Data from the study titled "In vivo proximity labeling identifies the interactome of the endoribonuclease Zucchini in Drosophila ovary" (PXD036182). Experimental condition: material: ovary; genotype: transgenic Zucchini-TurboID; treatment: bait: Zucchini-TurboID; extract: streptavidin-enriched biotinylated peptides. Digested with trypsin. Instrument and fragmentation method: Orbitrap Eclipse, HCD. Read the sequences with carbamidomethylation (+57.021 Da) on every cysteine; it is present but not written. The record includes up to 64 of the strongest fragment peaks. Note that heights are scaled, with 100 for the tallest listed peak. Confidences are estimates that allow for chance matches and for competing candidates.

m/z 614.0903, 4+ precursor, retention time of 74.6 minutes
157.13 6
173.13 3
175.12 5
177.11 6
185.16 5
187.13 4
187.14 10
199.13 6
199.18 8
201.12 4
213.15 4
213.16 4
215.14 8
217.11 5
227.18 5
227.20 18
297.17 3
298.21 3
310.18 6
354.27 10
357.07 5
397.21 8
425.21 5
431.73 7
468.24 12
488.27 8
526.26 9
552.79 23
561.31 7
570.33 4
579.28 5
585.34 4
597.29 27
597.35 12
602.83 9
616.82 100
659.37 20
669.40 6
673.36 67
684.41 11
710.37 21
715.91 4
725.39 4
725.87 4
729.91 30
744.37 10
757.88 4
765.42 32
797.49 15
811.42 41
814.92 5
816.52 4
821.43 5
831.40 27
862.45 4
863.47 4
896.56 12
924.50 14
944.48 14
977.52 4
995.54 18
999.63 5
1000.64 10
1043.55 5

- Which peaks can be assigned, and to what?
  310.18 is y2 +YK; 397.21 is y3 +S; 468.24 is y4 +A; 597.29 is y5 +E; 710.37 is y6 +I; 811.42 is y7 +T; 924.50 is y8 +I; 995.54 is y9 +A; 725.39 is b7; 862.45 is b8 +H; 431.73 is b8++; 488.27 is b9++ +L; 552.79 is b10++ +E; 616.82 is b11++ +Q; 673.36 is b12++ +I; 729.91 is b13++ +L; 765.42 is b14++ +A; 579.28 is y5-H2O; 977.52 is y9-H2O; 173.13 is internal SI-CO; 187.14 is internal IT-CO; 199.18 is internal IL-CO; 201.12 is internal SI; 215.14 is internal IT; 227.18 is internal IL; 298.21 is internal ILA

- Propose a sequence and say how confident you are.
  #1 ARPSIEAHLEQILAITIEASYK, 99%
Probable co-eluting peptide: KVPPYVLVLSAFTSYR [z=3] - 175.12 is y1; 425.21 is y3; 526.26 is y4; 585.34 is b5; 684.41 is b6; 744.37 is y6; 797.49 is b7; 831.40 is y7; 896.56 is b8; 944.48 is y8; 1043.55 is y9